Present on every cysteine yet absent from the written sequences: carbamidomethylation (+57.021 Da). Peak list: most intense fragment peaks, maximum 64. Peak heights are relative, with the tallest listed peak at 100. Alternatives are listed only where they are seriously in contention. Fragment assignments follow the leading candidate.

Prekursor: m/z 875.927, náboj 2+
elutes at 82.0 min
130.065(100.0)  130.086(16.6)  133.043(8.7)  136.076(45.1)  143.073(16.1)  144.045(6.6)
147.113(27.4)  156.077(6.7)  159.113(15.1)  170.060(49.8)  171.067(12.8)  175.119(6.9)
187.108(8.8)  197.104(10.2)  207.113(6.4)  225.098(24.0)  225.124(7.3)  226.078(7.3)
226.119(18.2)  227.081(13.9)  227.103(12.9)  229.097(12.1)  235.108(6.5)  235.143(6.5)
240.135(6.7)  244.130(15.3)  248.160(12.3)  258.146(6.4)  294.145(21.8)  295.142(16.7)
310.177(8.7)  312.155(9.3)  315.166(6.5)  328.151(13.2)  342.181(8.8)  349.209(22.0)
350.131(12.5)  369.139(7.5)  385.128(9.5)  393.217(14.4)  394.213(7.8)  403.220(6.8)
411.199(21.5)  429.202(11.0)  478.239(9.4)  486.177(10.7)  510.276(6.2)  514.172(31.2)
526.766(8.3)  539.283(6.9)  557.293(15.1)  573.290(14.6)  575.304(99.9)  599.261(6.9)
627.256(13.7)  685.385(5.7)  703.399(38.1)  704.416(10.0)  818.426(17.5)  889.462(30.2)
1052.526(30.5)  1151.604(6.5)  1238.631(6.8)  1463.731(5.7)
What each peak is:
y5 575.304
imm(Y) 136.076
y6 703.399
y9 1052.526
y8 889.462
y1 147.113
y3 349.209
y7 818.426
y1-NH3 130.086
y5-H2O 557.293
int. PET 328.151
y2 248.160
y9++ 526.766
y11 1238.631
int. GLS-H2O 240.135
y10 1151.604
int. ADK 315.166
int. GLS 258.146
y6-H2O 685.385
Top hit: (+42.01)-NWGLSVYADKPETTK
Confidence: strong, 90%
Chemical formula: C79H119N19O26
Explained intensity: 39%
Taxon: Homo sapiens
Observed mass: 1749.839 Da

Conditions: Species: Homo sapiens. Sample conditions: material: aqueous humor; method: label-free shotgun LC-MS/MS, Q Exactive. Cleaved with trypsin. Fragmentation was done with HCD.